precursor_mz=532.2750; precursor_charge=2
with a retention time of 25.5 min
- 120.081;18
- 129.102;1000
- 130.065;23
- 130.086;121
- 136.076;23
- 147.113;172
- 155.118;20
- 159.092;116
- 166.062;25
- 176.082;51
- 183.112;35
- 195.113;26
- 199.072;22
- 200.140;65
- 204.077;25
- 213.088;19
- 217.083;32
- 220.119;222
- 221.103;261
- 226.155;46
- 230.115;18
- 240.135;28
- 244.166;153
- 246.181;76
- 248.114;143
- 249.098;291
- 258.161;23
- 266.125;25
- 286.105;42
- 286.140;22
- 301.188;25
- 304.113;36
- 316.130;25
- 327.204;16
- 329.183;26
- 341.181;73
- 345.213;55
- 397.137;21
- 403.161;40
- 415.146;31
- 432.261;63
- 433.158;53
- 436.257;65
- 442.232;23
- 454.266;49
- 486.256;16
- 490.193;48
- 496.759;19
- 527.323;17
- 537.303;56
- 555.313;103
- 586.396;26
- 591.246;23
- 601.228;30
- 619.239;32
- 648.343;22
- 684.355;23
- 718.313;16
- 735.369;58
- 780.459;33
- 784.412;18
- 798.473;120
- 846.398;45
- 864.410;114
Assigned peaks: 147.113: y1 +K, 246.181: y2 +V, 432.261: y3 +W, 648.343: y5 +SE, 735.369: y6 +S, 864.410: y7 +E, 496.759: y8++ +K, 200.140: b2 +AK, 329.183: b3 +E, 129.102: y1-H2O, 130.086: y1-NH3, 846.398: y7-H2O, 183.112: b2-NH3, 301.188: a3, 286.105: int. ESS-H2O, 304.113: int. ESS, 403.161: int. SEW, 433.158: int. ESSE, 490.193: int. SSEW, 159.092: W immonium
Suggested sequence: AKESSEWVK (prob. 0.99)
Modifications: none
Formula: C47H74N12O16
Calculated monoisotopic mass: 1062.5346 Da
Error: +0.8 ppm
Intensity explained: 48%
Source protein: SsuA/THI5-like domain-containing protein (TDE_0212, Q73R79)
Neutral mass: 1062.535 Da
Residues the ladder does not order: S5-E6

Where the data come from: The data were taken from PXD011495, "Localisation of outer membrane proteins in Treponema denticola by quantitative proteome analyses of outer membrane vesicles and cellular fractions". This sample is of Treponema denticola ATCC 35405 origin. Experimental condition: strain: ATCC 35405. The digesting enzyme was trypsin. Mass spectrometer Q Exactive, fragmentation HCD.